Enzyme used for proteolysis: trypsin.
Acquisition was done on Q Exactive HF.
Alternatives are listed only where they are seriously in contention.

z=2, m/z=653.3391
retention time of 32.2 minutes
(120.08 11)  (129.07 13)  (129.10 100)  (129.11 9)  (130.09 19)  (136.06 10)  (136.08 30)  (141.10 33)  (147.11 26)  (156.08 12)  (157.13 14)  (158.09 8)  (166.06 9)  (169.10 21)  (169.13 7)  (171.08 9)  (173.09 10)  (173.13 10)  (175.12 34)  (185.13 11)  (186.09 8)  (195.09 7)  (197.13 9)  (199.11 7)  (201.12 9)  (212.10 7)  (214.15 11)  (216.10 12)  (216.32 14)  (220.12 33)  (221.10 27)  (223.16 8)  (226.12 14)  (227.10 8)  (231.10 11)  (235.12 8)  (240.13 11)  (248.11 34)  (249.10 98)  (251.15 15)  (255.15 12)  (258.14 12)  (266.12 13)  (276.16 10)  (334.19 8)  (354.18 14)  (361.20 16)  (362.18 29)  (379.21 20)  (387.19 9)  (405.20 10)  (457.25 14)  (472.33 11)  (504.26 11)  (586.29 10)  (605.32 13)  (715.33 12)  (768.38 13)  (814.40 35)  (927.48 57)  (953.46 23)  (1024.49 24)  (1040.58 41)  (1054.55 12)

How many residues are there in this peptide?
Length: 12 residues.

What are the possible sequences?
1) IAPAGQYTVEEK (99%)

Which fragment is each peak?
y1 147.11; y2 276.16; y3 405.20; y4 504.26; y5 605.32; y6 768.38; y8 953.46; y9 1024.49; b2 185.13; y1-H2O 129.10; y1-NH3 130.09; y2-H2O 258.14; y3-H2O 387.19; a2 157.13; imm. Y 136.08

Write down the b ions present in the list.
b2.

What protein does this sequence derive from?
V-type proton ATPase catalytic subunit A (IFM53868_03119, A0ABQ1AGC2, Aspergillus udagawae), residues 255 to 266 (shared; other genes: 6).

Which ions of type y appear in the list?
y1, y2, y3, y4, y5, y6, y8 and y9.

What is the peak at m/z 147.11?
Assignment for m/z 147.11: y1, i.e. the last residue (K), charge 1+.